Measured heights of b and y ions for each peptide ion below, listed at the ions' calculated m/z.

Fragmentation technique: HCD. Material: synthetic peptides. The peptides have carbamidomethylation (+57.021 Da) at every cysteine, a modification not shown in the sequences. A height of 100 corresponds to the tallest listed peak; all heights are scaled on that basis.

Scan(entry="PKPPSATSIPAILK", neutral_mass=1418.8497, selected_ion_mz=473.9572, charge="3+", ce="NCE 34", productMz=np.array([147.113, 187.144, 226.155, 254.150, 260.197, 271.189, 373.281, 444.318, 541.371, 578.330, 654.455, 741.487, 766.409, 842.535, 879.493, 913.572, 1047.583]), RelativeIntensity=np.array([26.8, 4.0, 14.3, 5.4, 31.6, 21.8, 10.8, 11.2, 100.0, 4.3, 9.5, 18.1, 17.0, 6.8, 3.7, 3.5, 2.6]), assignment=["y1", "y3(2+)", "b2", "b5(2+)", "y2", "y5(2+)", "y3", "y4", "y5", "b6", "y6", "y7", "b8", "y8", "b9", "y9", "b11"])

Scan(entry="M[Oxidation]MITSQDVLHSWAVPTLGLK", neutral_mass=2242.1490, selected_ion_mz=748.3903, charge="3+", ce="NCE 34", productMz=np.array([147.113, 260.197, 279.083, 317.218, 392.167, 628.403, 727.471, 875.978, 926.502, 1071.620]), RelativeIntensity=np.array([100.0, 39.1, 26.0, 59.9, 24.7, 87.6, 25.9, 26.8, 51.8, 33.0]), assignment=["y1", "y2", "b2", "y3", "b3", "y6", "y7", "y16(2+)", "y17(2+)", "y10"])

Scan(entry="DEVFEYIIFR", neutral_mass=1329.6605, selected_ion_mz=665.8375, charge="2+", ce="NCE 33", productMz=np.array([175.119, 245.077, 322.187, 344.145, 435.271, 491.214, 548.355, 620.256, 711.419, 840.461, 987.530, 1086.598]), RelativeIntensity=np.array([14.7, 100.0, 10.5, 17.2, 13.3, 1.7, 13.8, 1.0, 40.3, 44.5, 81.8, 18.6]), assignment=["y1", "b2", "y2", "b3", "y3", "b4", "y4", "b5", "y5", "y6", "y7", "y8"])

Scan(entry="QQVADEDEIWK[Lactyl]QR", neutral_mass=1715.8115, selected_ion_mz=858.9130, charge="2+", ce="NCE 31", productMz=np.array([175.119, 257.124, 303.178, 356.193, 503.294, 588.288, 671.299, 689.373, 707.828, 802.457, 915.369, 931.500, 1046.526, 1175.569, 1290.596, 1361.633, 1460.702]), RelativeIntensity=np.array([100.0, 61.8, 33.8, 28.0, 41.2, 2.2, 3.4, 76.8, 21.1, 58.4, 1.6, 64.9, 26.4, 61.3, 20.9, 81.6, 43.8]), assignment=["y1", "b2", "y2", "b3", "y3", "y8(2+)", "b6", "y4", "b11(2+)", "y5", "b8", "y6", "y7", "y8", "y9", "y10", "y11"])

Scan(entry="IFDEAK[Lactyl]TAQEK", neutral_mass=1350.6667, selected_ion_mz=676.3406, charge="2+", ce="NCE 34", productMz=np.array([147.113, 261.160, 276.155, 376.187, 404.214, 475.251, 576.299, 776.415, 847.452, 976.495, 1091.521, 1238.590]), RelativeIntensity=np.array([16.3, 22.4, 6.8, 13.8, 11.7, 22.4, 49.2, 31.2, 37.3, 24.9, 100.0, 28.7]), assignment=["y1", "b2", "y2", "b3", "y3", "y4", "y5", "y6", "y7", "y8", "y9", "y10"])

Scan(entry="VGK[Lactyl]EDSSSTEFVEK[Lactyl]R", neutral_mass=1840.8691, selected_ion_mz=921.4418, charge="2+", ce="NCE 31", productMz=np.array([175.119, 357.213, 375.235, 486.256, 504.278, 577.788, 601.283, 603.346, 620.272, 669.807, 750.414, 834.386, 843.397, 963.427, 980.505, 1067.537, 1154.569, 1241.601, 1338.606, 1356.628, 1467.649, 1485.670]), RelativeIntensity=np.array([62.2, 100.0, 45.3, 23.0, 44.3, 5.0, 30.6, 30.3, 1.5, 1.5, 36.8, 7.6, 15.8, 0.9, 26.1, 35.7, 44.6, 49.1, 3.7, 49.7, 2.1, 51.7]), assignment=["y1", "b3", "y2", "b4", "y3", "y9(2+)", "b5", "y4", "b11(2+)", "b12(2+)", "y5", "b14(2+)", "y13(2+)", "b9", "y7", "y8", "y9", "y10", "b12", "y11", "b13", "y12"])

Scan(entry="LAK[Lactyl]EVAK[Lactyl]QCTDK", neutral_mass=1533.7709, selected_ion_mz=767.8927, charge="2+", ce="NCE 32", productMz=np.array([147.113, 185.128, 262.140, 363.187, 385.245, 442.758, 461.719, 514.287, 523.218, 613.356, 684.393, 694.840, 884.509, 922.430, 1012.567, 1172.598]), RelativeIntensity=np.array([12.2, 22.7, 13.8, 12.2, 100.0, 0.5, 0.4, 28.7, 0.5, 12.6, 9.7, 0.5, 6.0, 0.8, 1.6, 0.4]), assignment=["y1", "b2", "y2", "y3", "b3", "b7(2+)", "y7(2+)", "b4", "y4", "b5", "b6", "b11(2+)", "b7", "y7", "b8", "b9"])

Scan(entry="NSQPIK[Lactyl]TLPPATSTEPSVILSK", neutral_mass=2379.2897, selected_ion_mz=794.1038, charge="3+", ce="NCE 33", productMz=np.array([147.113, 202.082, 234.145, 330.141, 347.229, 372.237, 421.224, 427.194, 460.313, 540.278, 665.367, 713.893, 740.394, 743.466, 841.441, 872.509, 954.525, 973.556, 1060.589, 1161.636, 1232.673, 1329.726, 1426.779]), RelativeIntensity=np.array([37.6, 10.8, 24.0, 16.6, 21.1, 2.9, 3.9, 3.4, 15.1, 5.6, 7.1, 100.0, 14.8, 56.0, 11.1, 11.1, 10.1, 11.6, 16.7, 17.0, 6.1, 22.4, 31.0]), assignment=["y1", "b2", "y2", "b3", "y3", "y7(2+)", "b7(2+)", "b4", "y4", "b5", "y13(2+)", "y14(2+)", "b6", "y7", "b7", "y8", "b8", "y9", "y10", "y11", "y12", "y13", "y14"])

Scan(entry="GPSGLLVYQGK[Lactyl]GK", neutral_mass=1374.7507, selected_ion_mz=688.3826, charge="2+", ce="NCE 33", productMz=np.array([147.113, 155.081, 204.134, 242.114, 299.135, 404.250, 412.219, 426.235, 461.272, 525.303, 589.330, 752.394, 851.462, 964.546, 1077.630, 1134.652, 1221.684]), RelativeIntensity=np.array([20.5, 32.8, 22.9, 27.8, 15.9, 23.4, 25.3, 7.1, 60.6, 15.4, 28.5, 100.0, 77.0, 84.0, 12.9, 25.4, 22.9]), assignment=["y1", "b2", "y2", "b3", "b4", "y3", "b5", "y7(2+)", "y4", "b6", "y5", "y6", "y7", "y8", "y9", "y10", "y11"])

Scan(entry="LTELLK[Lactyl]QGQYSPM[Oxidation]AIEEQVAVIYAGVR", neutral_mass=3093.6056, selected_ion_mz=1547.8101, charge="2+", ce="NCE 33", productMz=np.array([175.119, 215.139, 331.209, 344.182, 402.246, 457.266, 565.309, 570.350, 678.393, 770.466, 777.462, 848.499, 898.524, 947.567, 1075.626, 1204.668, 1333.700, 1333.711, 1446.795, 1491.268, 1517.832, 1761.909, 1761.920, 1848.952]), RelativeIntensity=np.array([61.0, 26.7, 29.7, 56.8, 48.5, 38.4, 100.0, 24.8, 86.1, 23.9, 36.1, 63.5, 16.0, 14.5, 10.7, 22.3, 62.7, 62.7, 17.5, 16.4, 30.9, 24.4, 24.4, 20.8]), assignment=["y1", "b2", "y3", "b3", "y4", "b4", "y5", "b5", "y6", "b6", "y7", "y8", "b7", "y9", "y10", "y11", "b11", "y12", "y13", "y26(2+)", "y14", "b15", "y16", "y17"])

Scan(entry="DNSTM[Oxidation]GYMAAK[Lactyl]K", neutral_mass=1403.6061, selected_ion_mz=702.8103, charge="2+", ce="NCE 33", productMz=np.array([147.113, 230.077, 317.109, 347.229, 418.157, 418.266, 489.303, 494.236, 544.759, 620.344, 783.407, 840.428, 987.464, 1088.511, 1175.543]), RelativeIntensity=np.array([32.1, 52.1, 11.1, 62.3, 2.0, 45.8, 52.8, 5.3, 5.0, 59.6, 26.3, 100.0, 41.2, 17.1, 11.4]), assignment=["y1", "b2", "b3", "y2", "b4", "y3", "y4", "y8(2+)", "y9(2+)", "y5", "y6", "y7", "y8", "y9", "y10"])